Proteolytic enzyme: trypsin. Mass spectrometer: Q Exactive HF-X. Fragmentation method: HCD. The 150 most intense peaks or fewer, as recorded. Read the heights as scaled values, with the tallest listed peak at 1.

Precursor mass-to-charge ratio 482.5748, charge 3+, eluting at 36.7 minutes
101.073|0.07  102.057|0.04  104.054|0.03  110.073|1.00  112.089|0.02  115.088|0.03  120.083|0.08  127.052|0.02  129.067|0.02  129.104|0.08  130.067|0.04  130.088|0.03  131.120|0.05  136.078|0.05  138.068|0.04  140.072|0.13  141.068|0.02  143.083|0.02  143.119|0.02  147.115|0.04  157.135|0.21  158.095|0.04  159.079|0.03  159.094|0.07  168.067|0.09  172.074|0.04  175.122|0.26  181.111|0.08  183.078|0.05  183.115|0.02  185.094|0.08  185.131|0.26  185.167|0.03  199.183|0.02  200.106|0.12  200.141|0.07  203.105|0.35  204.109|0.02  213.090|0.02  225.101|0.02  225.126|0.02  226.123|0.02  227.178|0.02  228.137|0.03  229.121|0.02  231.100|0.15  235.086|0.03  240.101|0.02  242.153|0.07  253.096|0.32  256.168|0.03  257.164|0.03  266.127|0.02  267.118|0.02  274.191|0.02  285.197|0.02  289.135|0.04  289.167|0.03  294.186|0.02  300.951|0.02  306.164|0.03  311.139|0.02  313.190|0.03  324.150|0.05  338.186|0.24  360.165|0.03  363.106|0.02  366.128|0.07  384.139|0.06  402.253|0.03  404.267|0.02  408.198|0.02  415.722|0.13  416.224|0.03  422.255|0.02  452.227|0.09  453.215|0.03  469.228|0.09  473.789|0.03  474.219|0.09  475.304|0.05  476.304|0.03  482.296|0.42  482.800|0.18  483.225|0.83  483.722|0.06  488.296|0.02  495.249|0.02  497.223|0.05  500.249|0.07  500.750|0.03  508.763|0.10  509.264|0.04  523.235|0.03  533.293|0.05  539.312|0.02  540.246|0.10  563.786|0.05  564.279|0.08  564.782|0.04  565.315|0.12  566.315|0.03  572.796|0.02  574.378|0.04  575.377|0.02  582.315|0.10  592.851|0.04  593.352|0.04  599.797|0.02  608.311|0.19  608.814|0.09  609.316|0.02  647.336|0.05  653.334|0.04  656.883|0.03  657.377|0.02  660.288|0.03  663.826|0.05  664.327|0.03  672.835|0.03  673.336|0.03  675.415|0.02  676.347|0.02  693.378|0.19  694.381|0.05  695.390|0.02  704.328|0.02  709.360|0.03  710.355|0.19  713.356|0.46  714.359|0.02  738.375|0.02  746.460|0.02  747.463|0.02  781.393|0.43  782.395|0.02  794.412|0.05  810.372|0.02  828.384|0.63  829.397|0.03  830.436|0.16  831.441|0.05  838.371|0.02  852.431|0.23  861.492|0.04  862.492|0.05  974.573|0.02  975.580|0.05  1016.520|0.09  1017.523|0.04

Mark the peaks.
101.073: immonium Q
102.057: immonium E
110.073: immonium H
112.089: immonium R-17
136.078: immonium Y
158.095: y1-17
159.094: immonium W
175.122: y1
203.105: a2
204.109: a2 M+1
213.090: b2-18
231.100: b2
289.167: y2
415.722: y6(2+)
416.224: y6(2+) M+1
452.227: y3
500.249: y7-17(2+)
500.750: y7-17(2+) M+1
508.763: y7(2+)
509.264: y7(2+) M+1
564.279: y8-17(2+)
564.782: y8-17(2+) M+1
565.315: y4
566.315: y4 M+1
572.796: y8(2+)
599.797: y9-17(2+)
608.311: y9(2+)
608.814: y9(2+) M+1
609.316: y9(2+) M+2
663.826: y10-18(2+)
664.327: y10-18(2+) M+1
672.835: y10(2+)
673.336: y10(2+) M+1
676.347: y5-17
693.378: y5
694.381: y5 M+1
695.390: y5 M+2
830.436: y6
831.441: y6 M+1
1016.520: y7
1017.523: y7 M+1

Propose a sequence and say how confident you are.
  TEAQWHQLYNR (secure, 99%)
Likely interfering peptide: IAAGLSDYR, charge 2, m/z 483.26; its peaks: b2 185.131, b3 256.168, b4 313.190, y2 338.186, y3 453.215, y4 540.246, y5 653.334, y6 710.355, y7 781.393, y8 852.431